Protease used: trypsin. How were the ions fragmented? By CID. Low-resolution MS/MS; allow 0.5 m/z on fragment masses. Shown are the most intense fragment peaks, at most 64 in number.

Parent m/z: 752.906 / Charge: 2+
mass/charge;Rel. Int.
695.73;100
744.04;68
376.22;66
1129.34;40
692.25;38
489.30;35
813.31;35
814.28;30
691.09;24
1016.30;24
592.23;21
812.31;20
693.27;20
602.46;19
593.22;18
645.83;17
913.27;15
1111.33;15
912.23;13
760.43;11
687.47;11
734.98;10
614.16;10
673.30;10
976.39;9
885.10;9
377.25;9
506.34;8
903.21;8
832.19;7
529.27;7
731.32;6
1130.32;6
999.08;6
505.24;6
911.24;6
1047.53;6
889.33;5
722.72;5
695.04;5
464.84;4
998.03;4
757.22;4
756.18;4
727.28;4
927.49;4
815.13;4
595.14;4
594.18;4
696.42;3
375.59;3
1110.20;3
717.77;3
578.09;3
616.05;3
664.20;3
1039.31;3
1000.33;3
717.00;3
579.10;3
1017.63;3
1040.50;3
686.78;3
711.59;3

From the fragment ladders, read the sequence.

The neutral mass calculated from the precursor m/z 752.906 and charge 2+ is 1503.797 Da.

y ladder from the C-terminus, baseline water + proton = 19.018:
y1 376.22: +357.20 = K(+229.16)
y2 489.30: +113.08 = L/I
y3 602.46: +113.16 = L/I
y4 673.30: +70.84 = A
y5 760.43: +87.13 = S
y6 889.33: +128.90 = E
y7 976.39: +87.06 = S
y8 1047.53: +71.14 = A
From the last y ion to the intact peptide (MH+): 457.27 = a gap that this step does not resolve

Reading from the N-terminal end, the b series starts at a proton (1.007):
b ion 529.27: +528.26 = a gap that this step does not resolve
b ion 616.05: +86.78 = S
b ion 832.19: +216.14 = perhaps D + T, or E + S (order unknown)
b ion 903.21: +71.02 = A
b ion 1016.30: +113.09 = L/I
b ion 1129.34: +113.04 = L/I
Step from the last b ion to MH+ less water: 357.45 = K(+229.16)

That gives [gap 457.27]ASESALLK(tmt); these steps do not settle the rest. L = Leu or Ile.

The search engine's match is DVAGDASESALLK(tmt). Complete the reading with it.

457.27 Da is DVAGD, whose residues add up to 457.181.
Total: 1503.798 Da calculated, 1503.797 Da from the precursor.

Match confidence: very strong
Fragment matches: 376.22 y1; 377.25 y1 M+1; 489.30 y2; 529.27 b6; 602.46 y3; 616.05 b7; 645.83 y11 2+; 673.30 y4; 695.73 y12 2+; 727.28 b8-H2O; 744.04 p-H2O 2+; 760.43 y5; 832.19 b9; 889.33 y6; 903.21 b10; 976.39 y7; 1016.30 b11; 1047.53 y8; 1111.33 b12-H2O; 1129.34 b12; 1130.32 b12 M+1